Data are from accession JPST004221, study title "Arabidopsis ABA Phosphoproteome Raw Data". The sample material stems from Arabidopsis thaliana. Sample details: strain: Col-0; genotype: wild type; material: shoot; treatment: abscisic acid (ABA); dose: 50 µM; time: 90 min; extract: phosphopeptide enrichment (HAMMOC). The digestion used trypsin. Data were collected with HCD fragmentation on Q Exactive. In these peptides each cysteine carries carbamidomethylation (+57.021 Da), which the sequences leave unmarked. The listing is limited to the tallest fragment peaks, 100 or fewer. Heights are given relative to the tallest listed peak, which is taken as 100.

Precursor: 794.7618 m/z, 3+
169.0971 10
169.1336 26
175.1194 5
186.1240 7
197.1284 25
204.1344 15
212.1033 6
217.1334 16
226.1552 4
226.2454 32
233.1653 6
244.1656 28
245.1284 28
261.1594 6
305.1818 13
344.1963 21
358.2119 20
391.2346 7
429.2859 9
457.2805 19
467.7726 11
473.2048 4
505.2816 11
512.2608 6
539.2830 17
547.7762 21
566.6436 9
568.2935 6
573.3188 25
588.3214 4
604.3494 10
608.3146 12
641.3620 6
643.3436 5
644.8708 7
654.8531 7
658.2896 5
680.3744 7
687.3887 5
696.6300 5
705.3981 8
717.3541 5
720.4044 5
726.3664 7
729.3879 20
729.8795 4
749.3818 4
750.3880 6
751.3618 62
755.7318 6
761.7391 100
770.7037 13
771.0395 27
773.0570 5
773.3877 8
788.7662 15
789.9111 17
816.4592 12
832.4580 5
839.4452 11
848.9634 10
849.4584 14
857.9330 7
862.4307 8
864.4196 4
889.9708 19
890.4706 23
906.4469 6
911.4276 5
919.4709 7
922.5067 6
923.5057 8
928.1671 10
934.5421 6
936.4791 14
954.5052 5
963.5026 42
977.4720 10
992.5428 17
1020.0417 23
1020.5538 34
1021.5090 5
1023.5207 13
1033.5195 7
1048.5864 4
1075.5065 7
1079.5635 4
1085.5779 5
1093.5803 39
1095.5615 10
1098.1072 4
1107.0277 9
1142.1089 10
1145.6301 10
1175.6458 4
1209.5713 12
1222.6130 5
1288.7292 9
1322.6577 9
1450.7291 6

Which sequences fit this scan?
VPFLFTVKQLDASGKPDSFTGK 0.99

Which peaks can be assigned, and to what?
761.74: y21+++; 751.36: y7; 963.50: y18++; 1093.58: y20++; 245.13: int. PF; 169.13: a2; 197.13: b2; 1020.04: y19++; 890.47: y17++ iso1; 344.20: b3; 547.78: y11++; 729.39: y20+++; 358.21: int. PFL; 889.97: y17++; 457.28: b4; 539.28: y5; 789.91: y15++; 217.13: int. PF-CO; 204.13: y2; 788.77: parent-H2O+++; 936.48: y9; 305.18: y3; 1023.52: y10; 1209.57: y12; 816.46: b15++; 505.28: int. PFLF; 839.45: y16++; 604.35: b5; 1142.11: y21++; 1288.73: b11; 429.29: a4; 1322.66: y13; 862.43: y8-NH3; 705.40: b6; 644.87: b11++; 186.12: y2-H2O; 512.26: y10++; 233.17: int. FL-CO; 922.51: b17++; 1450.73: y14; 261.16: int. FL; 717.35: y14-NH3++; 954.51: y18-H2O++; 687.39: b6-H2O; 226.16: int. KP